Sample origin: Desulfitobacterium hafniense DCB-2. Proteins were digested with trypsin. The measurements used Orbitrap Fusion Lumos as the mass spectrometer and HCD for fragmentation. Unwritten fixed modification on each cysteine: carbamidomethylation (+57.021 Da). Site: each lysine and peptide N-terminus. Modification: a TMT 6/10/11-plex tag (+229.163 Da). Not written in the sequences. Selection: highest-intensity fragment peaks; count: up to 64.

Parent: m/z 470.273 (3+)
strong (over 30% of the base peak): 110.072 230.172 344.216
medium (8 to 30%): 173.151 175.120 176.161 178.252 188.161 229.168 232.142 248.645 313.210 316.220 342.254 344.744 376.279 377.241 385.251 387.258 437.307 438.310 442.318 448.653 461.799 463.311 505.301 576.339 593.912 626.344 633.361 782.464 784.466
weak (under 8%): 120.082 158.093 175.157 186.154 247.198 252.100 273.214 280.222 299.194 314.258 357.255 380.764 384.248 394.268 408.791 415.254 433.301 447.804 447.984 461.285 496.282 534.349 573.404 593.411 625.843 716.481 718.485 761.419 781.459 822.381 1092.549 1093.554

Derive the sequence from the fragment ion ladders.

The neutral mass calculated from the precursor m/z 470.273 and charge 3+ is 1407.797 Da.

y series, read from the C-terminus, beginning at water plus a proton (19.018):
y1 376.279: +357.261 = K(+229.16)
y2 463.311: +87.032 = S
y3 534.349: +71.038 = A
Intact peptide (MH+) less the final y ion: 874.46 = a stretch that the mass alone does not identify

b series, reading in from the N-terminus, initial value a proton (1.007):
b1 377.241: +376.234 = F with the terminal +229.16
b2 505.301: +128.060 = Q
b3 576.339: +71.038 = A
b4 633.361: +57.022 = G
b5 761.419: +128.058 = Q

From b 761.419, y 534.349 and the neutral mass: 114.04 = N

The matching sequence is FQAGQNASK, which has a calculated mass of 1407.788 Da.

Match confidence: confident, 99%
Ions assigned:
imm F: 120.082
tag ion: 230.172
y1: 376.279
b1: 377.241
y2: 463.311
b2: 505.301
y3: 534.349
b3: 576.339
b4: 633.361
b5: 761.419